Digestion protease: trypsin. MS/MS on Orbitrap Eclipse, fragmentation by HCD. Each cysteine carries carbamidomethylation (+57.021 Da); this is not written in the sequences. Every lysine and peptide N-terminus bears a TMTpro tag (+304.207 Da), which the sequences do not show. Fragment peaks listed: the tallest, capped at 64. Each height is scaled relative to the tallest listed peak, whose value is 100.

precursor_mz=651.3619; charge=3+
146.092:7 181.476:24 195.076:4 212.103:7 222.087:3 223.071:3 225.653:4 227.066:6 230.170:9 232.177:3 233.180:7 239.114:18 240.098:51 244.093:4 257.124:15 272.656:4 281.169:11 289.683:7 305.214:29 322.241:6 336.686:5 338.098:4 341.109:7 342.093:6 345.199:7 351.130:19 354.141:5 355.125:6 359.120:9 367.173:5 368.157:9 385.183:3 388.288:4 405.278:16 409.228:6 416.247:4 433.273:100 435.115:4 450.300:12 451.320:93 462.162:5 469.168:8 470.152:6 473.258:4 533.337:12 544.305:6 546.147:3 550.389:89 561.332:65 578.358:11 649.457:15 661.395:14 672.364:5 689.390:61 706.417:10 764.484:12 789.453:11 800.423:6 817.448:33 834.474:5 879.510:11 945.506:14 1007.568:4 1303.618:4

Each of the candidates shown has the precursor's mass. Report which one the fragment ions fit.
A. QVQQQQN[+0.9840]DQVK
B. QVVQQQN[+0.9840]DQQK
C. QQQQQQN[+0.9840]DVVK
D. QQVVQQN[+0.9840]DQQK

Result: C, QQQQQQN[+0.9840]DVVK.

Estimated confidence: high
Peak identities:
int QN[+0.9840] 244.093
int QQ 257.124
intact tag 305.214
int QN[+0.9840]D 359.120
int QQQ 385.183
a(1) 405.278
b(1) 433.273
y(1) 451.320
a(2) 533.337
b(2)-NH3 544.305
y(2) 550.389
b(2) 561.332
y(3) 649.457
a(3) 661.395
b(3)-NH3 672.364
b(3) 689.390
y(4) 764.484
a(4) 789.453
b(4)-NH3 800.423
b(4) 817.448
y(5) 879.510
b(5) 945.506
y(6) 1007.568
b(8) 1303.618